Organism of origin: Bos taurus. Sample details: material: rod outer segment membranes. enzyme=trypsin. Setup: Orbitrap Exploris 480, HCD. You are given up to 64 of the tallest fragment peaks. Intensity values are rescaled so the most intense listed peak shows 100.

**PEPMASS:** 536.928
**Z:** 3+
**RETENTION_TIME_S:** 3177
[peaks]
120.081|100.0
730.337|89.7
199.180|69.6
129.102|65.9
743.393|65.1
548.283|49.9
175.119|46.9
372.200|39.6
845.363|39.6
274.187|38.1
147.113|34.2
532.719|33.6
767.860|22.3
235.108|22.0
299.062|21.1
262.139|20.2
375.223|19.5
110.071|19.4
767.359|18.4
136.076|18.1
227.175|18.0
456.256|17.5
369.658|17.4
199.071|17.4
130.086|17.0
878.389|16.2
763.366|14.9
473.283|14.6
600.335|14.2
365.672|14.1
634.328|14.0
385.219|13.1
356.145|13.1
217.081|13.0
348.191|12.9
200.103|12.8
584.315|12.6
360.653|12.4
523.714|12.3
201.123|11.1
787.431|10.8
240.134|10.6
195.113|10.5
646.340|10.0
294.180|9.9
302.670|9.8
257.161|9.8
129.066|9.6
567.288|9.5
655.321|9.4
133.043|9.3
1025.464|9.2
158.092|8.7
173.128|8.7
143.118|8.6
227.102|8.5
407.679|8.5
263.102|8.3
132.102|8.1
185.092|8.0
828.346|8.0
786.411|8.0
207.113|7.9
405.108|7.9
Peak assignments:
mz,ion
147.113,y1+ +K
262.139,y2+ +D
375.223,y3+ +L
634.328,y5+ +C(cam)V
763.366,y6+ +E
878.389,y7+ +D
1025.464,y8+ +F
257.161,b2+ +KQ
385.219,b3+ +Q
456.256,b4+ +A
584.315,b5+ +Q
129.102,y1-H2O+
130.086,y1-NH3+
240.134,b2-NH3+
120.081,b2-H2O++
567.288,b5-NH3+
405.108,internal-DEC(cam)
133.043,immonium C(cam)
Likeliest peptide: KQQAQFDEC(cam)VLDK
Match confidence: secure
Formula: C68H109N19O24S
Calculated monoisotopic mass: 1607.7614 Da
Intensity explained: 30%
Source protein: NADH dehydrogenase [ubiquinone] 1 alpha subcomplex subunit 8 (NDUFA8, P42029)
Protein positions: 102-114
Species: Bos taurus
Neutral mass: 1607.762 Da